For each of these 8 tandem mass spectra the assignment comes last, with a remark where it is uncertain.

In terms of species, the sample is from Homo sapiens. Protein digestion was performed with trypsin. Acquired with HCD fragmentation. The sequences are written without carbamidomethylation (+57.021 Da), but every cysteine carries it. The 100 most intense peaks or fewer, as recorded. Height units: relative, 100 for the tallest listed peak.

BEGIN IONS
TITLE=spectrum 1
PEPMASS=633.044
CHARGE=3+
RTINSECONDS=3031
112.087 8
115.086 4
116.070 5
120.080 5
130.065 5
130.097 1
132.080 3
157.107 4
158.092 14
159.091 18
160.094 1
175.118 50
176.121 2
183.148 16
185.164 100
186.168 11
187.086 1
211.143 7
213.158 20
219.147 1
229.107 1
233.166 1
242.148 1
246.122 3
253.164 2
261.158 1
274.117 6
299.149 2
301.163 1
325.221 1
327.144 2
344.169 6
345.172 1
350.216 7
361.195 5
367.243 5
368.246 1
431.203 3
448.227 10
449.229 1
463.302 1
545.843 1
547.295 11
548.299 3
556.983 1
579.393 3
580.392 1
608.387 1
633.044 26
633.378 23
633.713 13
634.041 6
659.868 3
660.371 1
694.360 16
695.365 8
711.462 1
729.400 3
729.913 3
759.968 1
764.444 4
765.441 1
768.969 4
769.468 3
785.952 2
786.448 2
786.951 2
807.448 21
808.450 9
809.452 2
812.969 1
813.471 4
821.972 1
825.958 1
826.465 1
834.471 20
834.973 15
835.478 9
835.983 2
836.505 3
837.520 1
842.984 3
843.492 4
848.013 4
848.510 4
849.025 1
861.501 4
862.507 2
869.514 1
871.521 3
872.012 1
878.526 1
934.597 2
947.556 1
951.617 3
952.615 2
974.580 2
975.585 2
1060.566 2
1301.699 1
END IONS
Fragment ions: y(1) (175.118); y(2) (361.195); y(3) (448.227); y(4) (547.295); y(5) (694.360); y(6) (807.448); y(10)²⁺ (659.868); y(13)²⁺ (842.984); b(2) (213.158); b(5) (579.393); b(9)²⁺ (545.843); b(13)²⁺ (768.969); y(1)-H2O (157.107); y(1)-NH3 (158.092); y(2)-NH3 (344.169); y(3)-NH3 (431.203); y(8)-NH3 (1060.566); y(10)-NH3 (1301.699); y(11)-NH3²⁺ (729.400); y(12)-NH3²⁺ (785.952); y(13)-NH3²⁺ (834.471); b(13)-H2O²⁺ (759.968); a(2) (185.164); parent³⁺ (633.044); internal LP-CO (183.148); internal LP (211.143); internal LQ (242.148); internal SW-CO (246.122); internal LF (261.158); internal SW (274.117); internal PLR (367.243); internal PLRLQ (608.387); imm R-NH3 (112.087); imm F (120.080); imm W (159.091); imm W 13C (160.094); y(1) 13C (176.121); a(2) 13C (186.168); y(2)-NH3 13C (345.172); internal PLR 13C (368.246); y(3) 13C (449.229); y(4) 13C (548.299); b(5) 13C (580.392); parent³⁺ 13C (633.378); parent³⁺ 13C2 (633.713); parent³⁺ 13C3 (634.041); y(10)²⁺ 13C (660.371); y(5) 13C (695.365); b(13)²⁺ 13C (769.468); y(12)-NH3²⁺ 13C (786.448); y(12)-NH3²⁺ 13C2 (786.951); y(6) 13C (808.450); y(6) 13C2 (809.452); y(13)-NH3²⁺ 13C (834.973); y(13)-NH3²⁺ 13C2 (835.478); y(13)-NH3²⁺ 13C3 (835.983); y(13)²⁺ 13C (843.492)
Candidate peptides: {"VLPLRLQNRLFVSWR": 0.99}
Theoretical neutral mass: 1896.1210 Da | Cleavages seen: 8 of 14

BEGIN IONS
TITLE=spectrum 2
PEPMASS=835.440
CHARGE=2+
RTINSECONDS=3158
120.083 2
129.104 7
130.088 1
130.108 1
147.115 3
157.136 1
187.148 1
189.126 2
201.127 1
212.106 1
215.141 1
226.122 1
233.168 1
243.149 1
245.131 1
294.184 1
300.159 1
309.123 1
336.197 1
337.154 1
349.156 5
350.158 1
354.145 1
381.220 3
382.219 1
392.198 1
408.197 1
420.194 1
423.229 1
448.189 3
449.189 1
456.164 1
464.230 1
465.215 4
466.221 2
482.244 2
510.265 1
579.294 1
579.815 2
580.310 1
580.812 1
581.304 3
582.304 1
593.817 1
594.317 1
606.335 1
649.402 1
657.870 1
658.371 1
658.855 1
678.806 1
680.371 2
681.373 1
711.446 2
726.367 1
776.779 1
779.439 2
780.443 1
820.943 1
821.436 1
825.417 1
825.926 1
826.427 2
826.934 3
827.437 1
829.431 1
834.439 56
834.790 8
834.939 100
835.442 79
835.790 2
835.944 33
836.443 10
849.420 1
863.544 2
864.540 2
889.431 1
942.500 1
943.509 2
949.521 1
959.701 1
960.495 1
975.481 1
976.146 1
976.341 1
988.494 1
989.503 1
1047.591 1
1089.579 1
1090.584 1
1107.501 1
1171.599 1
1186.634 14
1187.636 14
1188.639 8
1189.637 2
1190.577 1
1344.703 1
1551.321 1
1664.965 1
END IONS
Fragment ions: y(1) (147.115); y(2) (294.184); y(3) (381.220); y(4) (510.265); y(6) (680.371); y(7) (779.439); y(8) (942.500); y(10) (1186.634); y(10)²⁺ (593.817); y(11)²⁺ (657.870); b(5) (581.304); b(9) (1089.579); y(1)-H2O (129.104); y(1)-NH3 (130.088); parent-H2O²⁺ (826.427); parent-NH3²⁺ (826.934); parent²⁺ (835.442); internal VAE (300.159); internal PFY (408.197); internal PFYVV (606.335); imm F (120.083); y(1)-H2O 13C (130.108); b(5) 13C (582.304); y(10)²⁺ 13C (594.317); y(11)²⁺ 13C (658.371); y(6) 13C (681.373); y(7) 13C (780.443); parent-NH3²⁺ 13C (827.437); parent²⁺ 13C (835.944); parent²⁺ 13C2 (836.443); b(9) 13C (1090.584); y(10) 13C (1187.636); y(10) 13C2 (1188.639); y(10) 13C3 (1189.637)
Candidate peptides: {"[Acetyl]-AQNKPFYVVAESFK": 0.99}
Theoretical neutral mass: 1668.8512 Da | Cleavages seen: 11 of 13

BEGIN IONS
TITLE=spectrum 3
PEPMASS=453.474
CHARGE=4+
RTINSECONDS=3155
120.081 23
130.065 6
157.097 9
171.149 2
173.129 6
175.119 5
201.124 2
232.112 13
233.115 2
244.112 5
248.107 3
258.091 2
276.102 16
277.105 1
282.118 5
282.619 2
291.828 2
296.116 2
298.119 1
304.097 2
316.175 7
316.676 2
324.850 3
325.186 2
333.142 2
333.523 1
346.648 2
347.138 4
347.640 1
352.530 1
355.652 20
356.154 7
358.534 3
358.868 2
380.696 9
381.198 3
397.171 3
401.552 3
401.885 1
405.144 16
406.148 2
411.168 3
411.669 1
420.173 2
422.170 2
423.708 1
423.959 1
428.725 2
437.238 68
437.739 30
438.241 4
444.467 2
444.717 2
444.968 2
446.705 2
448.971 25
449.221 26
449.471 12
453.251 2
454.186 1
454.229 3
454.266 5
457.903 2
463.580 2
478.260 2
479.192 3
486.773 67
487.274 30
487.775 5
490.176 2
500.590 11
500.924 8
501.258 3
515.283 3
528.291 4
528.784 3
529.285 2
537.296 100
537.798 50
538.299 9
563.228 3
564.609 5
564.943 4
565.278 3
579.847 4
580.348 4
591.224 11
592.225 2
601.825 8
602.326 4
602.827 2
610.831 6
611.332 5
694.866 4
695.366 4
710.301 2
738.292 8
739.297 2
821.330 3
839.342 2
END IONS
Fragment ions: y(1) (175.119); y(4)²⁺ (316.175); y(5)²⁺ (380.696); y(6)²⁺ (437.238); y(6)³⁺ (291.828); y(7)²⁺ (486.773); y(7)³⁺ (324.850); y(8)²⁺ (537.296); y(8)³⁺ (358.534); y(9)²⁺ (610.831); b(2) (276.102); b(3) (405.144); b(4) (591.224); b(5) (738.292); b(6) (839.342); y(6)-NH3²⁺ (428.725); y(7)-NH3²⁺ (478.260); y(8)-H2O²⁺ (528.291); y(8)-NH3²⁺ (528.784); y(9)-H2O²⁺ (601.825); y(10)-H2O²⁺ (694.866); b(2)-H2O (258.091); b(6)-H2O (821.330); a(2) (248.107); a(4) (563.228); a(5) (710.301); parent-H2O⁴⁺ (448.971); parent-NH3⁴⁺ (449.221); internal TV-CO (173.129); internal TV (201.124); imm F (120.081); b(2) 13C (277.105); y(4)²⁺ 13C (316.676); y(7)³⁺ 13C (325.186); y(8)³⁺ 13C (358.868); y(5)²⁺ 13C (381.198); b(3) 13C (406.148); y(6)²⁺ 13C (437.739); y(6)²⁺ 13C2 (438.241); parent-NH3⁴⁺ 13C (449.471); y(7)²⁺ 13C (487.274); y(7)²⁺ 13C2 (487.775); y(8)-NH3²⁺ 13C (529.285); y(8)²⁺ 13C (537.798); y(8)²⁺ 13C2 (538.299); b(4) 13C (592.225); y(9)-H2O²⁺ 13C (602.326); y(9)-H2O²⁺ 13C2 (602.827); y(9)²⁺ 13C (611.332); y(10)-H2O²⁺ 13C (695.366); b(5) 13C (739.297)
Candidate peptides: {"[Carbamyl]-TMEWFTVLEHYRR": 0.99}
Theoretical neutral mass: 1809.8621 Da | Cleavages seen: 9 of 12

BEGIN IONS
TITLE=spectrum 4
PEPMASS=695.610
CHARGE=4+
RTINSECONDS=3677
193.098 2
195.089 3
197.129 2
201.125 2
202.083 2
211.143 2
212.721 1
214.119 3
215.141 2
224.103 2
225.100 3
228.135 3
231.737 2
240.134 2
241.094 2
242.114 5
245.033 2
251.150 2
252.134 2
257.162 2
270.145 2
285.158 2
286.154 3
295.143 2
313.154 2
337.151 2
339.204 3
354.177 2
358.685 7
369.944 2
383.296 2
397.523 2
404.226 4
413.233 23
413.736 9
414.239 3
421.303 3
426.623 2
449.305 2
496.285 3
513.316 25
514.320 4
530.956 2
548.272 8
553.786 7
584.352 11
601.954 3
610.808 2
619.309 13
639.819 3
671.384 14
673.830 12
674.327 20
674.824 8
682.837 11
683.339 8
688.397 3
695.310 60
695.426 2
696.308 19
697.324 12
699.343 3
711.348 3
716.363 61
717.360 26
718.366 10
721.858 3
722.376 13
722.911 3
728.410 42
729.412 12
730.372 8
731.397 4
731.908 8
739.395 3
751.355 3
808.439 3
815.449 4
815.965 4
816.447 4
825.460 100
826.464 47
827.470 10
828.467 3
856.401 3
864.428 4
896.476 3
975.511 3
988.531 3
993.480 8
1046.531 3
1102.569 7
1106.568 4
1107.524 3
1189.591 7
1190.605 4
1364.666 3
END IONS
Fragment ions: y(4) (513.316); y(4)²⁺ (257.162); y(5) (584.352); y(6) (671.384); y(7) (728.410); y(8) (825.460); y(8)²⁺ (413.233); y(9) (988.531); y(11) (1102.569); y(12) (1189.591); b(2) (195.089); b(7) (751.355); b(8) (864.428); b(9) (993.480); b(10) (1106.568); b(10)²⁺ (553.786); b(11)²⁺ (610.808); b(13) (1364.666); b(13)²⁺ (682.837); b(15)³⁺ (530.956); y(2)-NH3 (286.154); y(4)-NH3 (496.285); y(8)-NH3 (808.439); y(8)-H2O²⁺ (404.226); b(6)-H2O (619.309); b(13)-H2O²⁺ (673.830); b(13)-NH3²⁺ (674.327); b(14)-H2O²⁺ (730.372); b(21)-NH3²⁺ (1046.531); internal SI (201.125); internal SGG (202.083); internal PL (211.143); internal PGS-H2O (224.103); internal NL (228.135); internal PGS (242.114); internal LNG (285.158); internal PGSA (313.154); internal PLQ (339.204); y(8)²⁺ 13C (413.736); y(8)²⁺ 13C2 (414.239); y(4) 13C (514.320); b(13)-NH3²⁺ 13C (674.824); b(13)²⁺ 13C (683.339); y(7) 13C (729.412); y(8) 13C (826.464); y(8) 13C2 (827.470); y(8) 13C3 (828.467); y(12) 13C (1190.605)
Candidate peptides: {"HGANKENLELNGSILSGGYPGSAPLQR": 0.99}
Theoretical neutral mass: 2778.4049 Da | Cleavages seen: 15 of 26

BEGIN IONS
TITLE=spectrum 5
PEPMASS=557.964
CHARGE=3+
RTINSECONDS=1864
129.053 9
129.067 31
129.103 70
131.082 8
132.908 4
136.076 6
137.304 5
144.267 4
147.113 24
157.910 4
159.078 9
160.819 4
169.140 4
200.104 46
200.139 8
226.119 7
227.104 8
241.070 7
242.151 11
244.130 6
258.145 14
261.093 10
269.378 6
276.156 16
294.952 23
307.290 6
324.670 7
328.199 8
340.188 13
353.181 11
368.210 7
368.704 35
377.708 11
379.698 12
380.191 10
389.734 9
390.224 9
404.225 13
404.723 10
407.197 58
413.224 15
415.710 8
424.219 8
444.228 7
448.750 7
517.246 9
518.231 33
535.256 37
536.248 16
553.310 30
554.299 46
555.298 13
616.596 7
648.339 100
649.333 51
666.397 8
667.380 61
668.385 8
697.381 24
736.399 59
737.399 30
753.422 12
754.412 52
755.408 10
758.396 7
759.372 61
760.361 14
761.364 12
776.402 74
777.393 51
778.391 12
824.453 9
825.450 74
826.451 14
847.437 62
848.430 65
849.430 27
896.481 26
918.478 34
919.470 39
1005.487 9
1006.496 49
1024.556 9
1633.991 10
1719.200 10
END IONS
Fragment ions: y(1) (147.113); y(2) (276.156); y(3) (407.197); y(4) (535.256); y(5) (648.339); y(5)²⁺ (324.670); y(6) (776.402); y(7) (847.437); y(7)²⁺ (424.219); y(8) (918.478); b(2) (129.067); b(3) (200.104); b(4) (328.199); b(6) (554.299); b(7) (667.380); b(8) (754.412); b(8)²⁺ (377.708); b(9) (825.450); b(9)²⁺ (413.224); b(10) (896.481); b(10)²⁺ (448.750); b(11) (1024.556); y(1)-H2O (129.103); y(2)-H2O (258.145); y(4)-H2O (517.246); y(4)-NH3 (518.231); y(6)-H2O (758.396); y(6)-NH3 (759.372); y(6)-H2O²⁺ (379.698); y(6)-NH3²⁺ (380.191); y(7)-NH3²⁺ (415.710); b(8)-H2O (736.399); b(8)-H2O²⁺ (368.704); b(9)-H2O²⁺ (404.225); internal SA-CO (131.082); internal SA (159.078); internal AK (200.139); internal PQ[Deamidated] (227.104); internal QL (242.151); internal ME (261.093); internal PQ[Deamidated]L (340.188); b(9)-H2O²⁺ 13C (404.723); b(6) 13C (555.298); b(7) 13C (668.385); b(8)-H2O 13C (737.399); b(9) 13C (826.451)
Candidate peptides: {"GAAKPQ[Deamidated]LSAAQLQMEK": 0.99}
Theoretical neutral mass: 1670.8662 Da | Cleavages seen: 13 of 15

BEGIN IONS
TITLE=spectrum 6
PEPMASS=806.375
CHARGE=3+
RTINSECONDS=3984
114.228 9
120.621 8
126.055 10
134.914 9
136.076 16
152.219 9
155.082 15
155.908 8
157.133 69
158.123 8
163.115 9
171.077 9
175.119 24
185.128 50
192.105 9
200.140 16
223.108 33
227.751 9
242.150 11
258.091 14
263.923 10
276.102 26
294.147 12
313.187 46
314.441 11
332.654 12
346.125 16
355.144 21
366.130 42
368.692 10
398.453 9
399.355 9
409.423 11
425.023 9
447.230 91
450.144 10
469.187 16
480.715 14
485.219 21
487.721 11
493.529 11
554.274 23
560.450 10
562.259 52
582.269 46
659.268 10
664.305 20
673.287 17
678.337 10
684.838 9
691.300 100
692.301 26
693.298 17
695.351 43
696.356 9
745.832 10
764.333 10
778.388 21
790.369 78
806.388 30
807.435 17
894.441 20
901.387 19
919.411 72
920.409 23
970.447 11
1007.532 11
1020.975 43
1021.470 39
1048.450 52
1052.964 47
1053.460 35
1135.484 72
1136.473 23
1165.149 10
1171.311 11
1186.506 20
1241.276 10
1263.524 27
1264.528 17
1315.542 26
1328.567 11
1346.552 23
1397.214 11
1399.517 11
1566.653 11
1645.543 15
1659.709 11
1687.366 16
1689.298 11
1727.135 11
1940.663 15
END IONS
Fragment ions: y(1) (175.119); y(5) (447.230); y(6) (562.259); y(7) (691.300); y(8) (790.369); y(9) (919.411); y(10) (1048.450); y(11) (1135.484); y(19)²⁺ (1052.964); b(2) (185.128); b(3) (313.187); b(8) (894.441); b(9) (1007.532); y(7)-H2O (673.287); b(7)-NH3 (764.333); a(2) (157.133); internal LQ (242.150); internal PC (258.091); internal M[Oxidation]Q (276.102); internal SEE (346.125); internal PPC (355.144); internal PPCN (469.187); internal PCNL (485.219); internal PPCNL (582.269); internal PPCNLL (695.351); y(7) 13C (692.301); y(7) 13C2 (693.298); internal PPCNLL 13C (696.356); y(9) 13C (920.409); y(19)²⁺ 13C (1053.460)
Candidate peptides: {"ALQPPCNLLM[Oxidation]QSEEVEDSGGAR": 0.99}
Theoretical neutral mass: 2416.0999 Da | Cleavages seen: 12 of 21

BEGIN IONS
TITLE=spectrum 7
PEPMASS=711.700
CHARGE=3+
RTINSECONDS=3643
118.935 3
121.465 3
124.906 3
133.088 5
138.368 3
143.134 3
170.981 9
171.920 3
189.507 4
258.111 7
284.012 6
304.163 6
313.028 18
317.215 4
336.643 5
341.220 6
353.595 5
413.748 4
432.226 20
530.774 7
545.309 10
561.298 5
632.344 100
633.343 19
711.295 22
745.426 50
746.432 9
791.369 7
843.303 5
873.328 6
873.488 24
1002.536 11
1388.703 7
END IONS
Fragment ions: y(2) (304.163); y(3) (432.226); y(4) (545.309); y(5) (632.344); y(6) (745.426); y(7) (873.488); y(8) (1002.536); b(4) (341.220); internal QE (258.111); y(5) 13C (633.343); y(6) 13C (746.432)
Candidate peptides: {"LGVALMM[Oxidation]AQEAEQISIQER": 0.45, "LGVALM[Oxidation]MAQEAEQISIQER": 0.45}
The peaks do not settle the modification site.

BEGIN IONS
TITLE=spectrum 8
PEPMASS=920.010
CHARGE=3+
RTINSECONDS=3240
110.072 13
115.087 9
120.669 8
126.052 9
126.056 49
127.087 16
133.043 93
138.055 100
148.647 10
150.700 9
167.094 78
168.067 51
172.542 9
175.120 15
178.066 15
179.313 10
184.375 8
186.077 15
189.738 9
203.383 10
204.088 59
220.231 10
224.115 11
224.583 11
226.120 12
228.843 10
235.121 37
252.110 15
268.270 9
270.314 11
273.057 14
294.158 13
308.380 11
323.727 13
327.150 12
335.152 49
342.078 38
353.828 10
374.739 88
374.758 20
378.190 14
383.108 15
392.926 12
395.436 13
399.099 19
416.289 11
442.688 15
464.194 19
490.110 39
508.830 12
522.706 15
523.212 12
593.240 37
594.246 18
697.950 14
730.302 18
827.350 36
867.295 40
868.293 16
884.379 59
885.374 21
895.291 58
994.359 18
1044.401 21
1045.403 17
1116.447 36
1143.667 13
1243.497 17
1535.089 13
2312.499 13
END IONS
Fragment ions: y(1) (175.120); y(2) (335.152); y(3) (464.194); y(4) (593.240); y(5) (730.302); y(6) (827.350); y(7) (884.379); y(7)²⁺ (442.688); y(8) (1044.401); y(8)²⁺ (522.706); y(11) (1243.497); imm H (110.072); imm C(cam) (133.043); y(8)²⁺ 13C (523.212); y(4) 13C (594.246); y(8) 13C (1045.403)
Candidate peptides: {"[Carbamyl]-CECGPGGHVTCQEGAACGPHEECR": 0.90}
Theoretical neutral mass: 2757.0207 Da | Cleavages seen: 9 of 23